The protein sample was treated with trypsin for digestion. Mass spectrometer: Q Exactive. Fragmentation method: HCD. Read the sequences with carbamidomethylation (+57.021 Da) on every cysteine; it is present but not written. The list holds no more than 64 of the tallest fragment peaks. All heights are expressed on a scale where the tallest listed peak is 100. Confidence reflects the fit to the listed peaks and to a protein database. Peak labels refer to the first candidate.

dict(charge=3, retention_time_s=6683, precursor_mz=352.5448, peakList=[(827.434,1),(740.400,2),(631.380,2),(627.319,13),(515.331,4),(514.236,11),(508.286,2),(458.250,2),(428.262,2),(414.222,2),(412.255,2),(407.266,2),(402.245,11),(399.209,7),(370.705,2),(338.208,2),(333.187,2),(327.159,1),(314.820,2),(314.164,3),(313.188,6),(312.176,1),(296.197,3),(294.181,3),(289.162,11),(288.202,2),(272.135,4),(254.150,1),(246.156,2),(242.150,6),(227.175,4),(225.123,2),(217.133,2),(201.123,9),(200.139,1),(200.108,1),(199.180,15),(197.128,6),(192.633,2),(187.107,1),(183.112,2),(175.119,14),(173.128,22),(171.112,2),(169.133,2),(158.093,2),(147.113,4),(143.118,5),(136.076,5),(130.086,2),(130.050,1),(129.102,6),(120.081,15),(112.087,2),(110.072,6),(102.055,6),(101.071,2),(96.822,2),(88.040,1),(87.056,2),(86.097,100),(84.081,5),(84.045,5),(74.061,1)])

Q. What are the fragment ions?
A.
- y1 +R, 175.119
- y2 +N, 289.162
- y3 +I, 402.245
- y4 +L, 515.331
- b2 +IQ, 242.150
- b3 +A, 313.188
- b4 +V, 412.255
- y1-NH3, 158.093
- y2-NH3, 272.135
- b2-NH3, 225.123
- int(AV-CO), 143.118
- int(AV), 171.112
- immonium E-H2O, 84.045
- immonium L/I, 86.097
- immonium N, 87.056
- immonium Q, 101.071
- immonium E, 102.055
- immonium R-NH3, 112.087

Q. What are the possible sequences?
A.
#1 IQAVELINR 99%
Likely also present: LLSLLDSHR (3+), giving b2 227.175, y2 312.176, y3 399.209, y4 514.236, y5 627.319, y6 740.400, y7 827.434